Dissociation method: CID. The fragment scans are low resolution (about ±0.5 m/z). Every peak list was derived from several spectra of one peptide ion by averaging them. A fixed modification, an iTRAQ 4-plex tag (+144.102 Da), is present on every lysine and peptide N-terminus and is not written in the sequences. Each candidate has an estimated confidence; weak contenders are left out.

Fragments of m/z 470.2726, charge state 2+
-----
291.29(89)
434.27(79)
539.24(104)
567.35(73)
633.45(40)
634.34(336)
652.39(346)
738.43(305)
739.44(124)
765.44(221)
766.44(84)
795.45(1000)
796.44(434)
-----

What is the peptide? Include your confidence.
- GYSSLLR, probability 0.99

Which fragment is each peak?
738.43 y6 | 539.24 b4 | 652.39 b5 | 765.44 b6 | 434.27 b3-H2O | 634.34 b5-H2O | 739.44 y6 isotope | 766.44 b6 isotope

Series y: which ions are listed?
y6.

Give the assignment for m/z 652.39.
The signal at m/z 652.39 is annotated b5: the first 5 residues (GYSSL), charge 1+.

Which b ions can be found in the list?
b4, b5 and b6.

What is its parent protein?
Presequence protease 1, chloroplastic/mitochondrial (PREP1, Q9LJL3), residues 1007 to 1013 (other genes whose proteins hold it: 1).